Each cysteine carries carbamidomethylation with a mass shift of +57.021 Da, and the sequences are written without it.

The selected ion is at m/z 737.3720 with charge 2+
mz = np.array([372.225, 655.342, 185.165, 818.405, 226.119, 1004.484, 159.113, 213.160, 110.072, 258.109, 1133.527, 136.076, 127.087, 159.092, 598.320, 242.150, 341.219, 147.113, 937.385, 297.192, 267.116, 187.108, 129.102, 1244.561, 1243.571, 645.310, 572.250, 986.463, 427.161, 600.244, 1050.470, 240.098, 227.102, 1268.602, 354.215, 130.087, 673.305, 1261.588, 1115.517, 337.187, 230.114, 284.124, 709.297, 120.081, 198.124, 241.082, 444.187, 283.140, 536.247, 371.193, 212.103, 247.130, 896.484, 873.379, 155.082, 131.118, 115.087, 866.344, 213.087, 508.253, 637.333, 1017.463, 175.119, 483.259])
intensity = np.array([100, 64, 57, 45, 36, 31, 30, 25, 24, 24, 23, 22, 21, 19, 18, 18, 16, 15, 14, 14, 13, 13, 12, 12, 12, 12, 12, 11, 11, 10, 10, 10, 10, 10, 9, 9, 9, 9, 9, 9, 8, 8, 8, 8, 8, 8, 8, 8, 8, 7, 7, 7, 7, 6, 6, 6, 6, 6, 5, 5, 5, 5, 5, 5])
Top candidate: VLQEWYGPEPQK (0.99)
Calculated monoisotopic mass: 1472.7300 Da
Bond coverage: 8 of 11
Measured neutral mass: 1472.729 Da
What each peak is:
372.225 → y3
655.342 → y6
185.165 → a2
818.405 → y7
226.119 → int(PQ)
1004.484 → y8
213.160 → b2
258.109 → int(QE)
1133.527 → y9
136.076 → Imm-Y
127.087 → int(GP-CO)
159.092 → Imm-W
598.320 → y5
242.150 → int(LQ)
341.219 → b3
147.113 → y1
129.102 → y1-H2O
1244.561 → y10-NH3
1243.571 → y10-H2O
240.098 → int(QE-H2O)
227.102 → int(PE)
354.215 → y3-H2O
130.087 → y1-NH3
1261.588 → y10
1115.517 → y9-H2O
230.114 → int(QE-CO)
284.124 → int(GPE)
198.124 → int(PQ-CO)
444.187 → int(QEW)
371.193 → int(LQE)
155.082 → int(GP)
637.333 → y6-H2O
483.259 → y4-H2O

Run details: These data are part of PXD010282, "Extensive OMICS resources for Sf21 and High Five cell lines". Organisms in this study: Spodoptera frugiperda and Trichoplusia ni. Recorded for this sample: strain: Sf21; material: cells; extract: tryptic peptides, high pH reversed-phase prefractionated; method: MaxQuant Andromeda peak list, HCD FTMS. Cleavage enzyme: trypsin. Where isotope peaks gave a fragment's charge, it was converted to its singly charged m/z.